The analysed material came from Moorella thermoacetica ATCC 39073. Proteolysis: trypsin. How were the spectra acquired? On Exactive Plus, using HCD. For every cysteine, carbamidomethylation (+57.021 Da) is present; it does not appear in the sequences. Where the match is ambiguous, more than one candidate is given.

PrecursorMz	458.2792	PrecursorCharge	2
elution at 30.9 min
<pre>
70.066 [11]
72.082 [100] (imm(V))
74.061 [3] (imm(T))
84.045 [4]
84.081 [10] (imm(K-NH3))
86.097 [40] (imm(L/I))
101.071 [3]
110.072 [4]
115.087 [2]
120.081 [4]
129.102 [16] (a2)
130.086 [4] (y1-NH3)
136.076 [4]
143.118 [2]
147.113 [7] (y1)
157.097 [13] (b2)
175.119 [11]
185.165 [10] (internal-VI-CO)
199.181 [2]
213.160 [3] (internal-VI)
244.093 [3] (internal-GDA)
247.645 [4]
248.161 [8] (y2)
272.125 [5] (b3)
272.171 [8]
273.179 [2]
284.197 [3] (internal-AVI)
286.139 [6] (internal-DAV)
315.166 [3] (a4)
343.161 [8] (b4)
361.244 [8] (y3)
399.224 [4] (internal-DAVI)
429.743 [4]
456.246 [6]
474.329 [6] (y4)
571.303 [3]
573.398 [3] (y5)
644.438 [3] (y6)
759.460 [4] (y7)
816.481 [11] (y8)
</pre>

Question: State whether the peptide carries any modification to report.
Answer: Modifications to report: none.

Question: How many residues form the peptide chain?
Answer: 9 residues in total.

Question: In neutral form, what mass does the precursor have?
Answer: The value is 914.544 Da, the product of (m/z − 1.00728) and 2.

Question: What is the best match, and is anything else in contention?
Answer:
* VGDAVIITK | 0.99

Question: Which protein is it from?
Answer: AIR synthase related protein-like protein (Moth_0697, Q2RKM3), residues 154 to 162 (not unique: other genes encoding it, 2).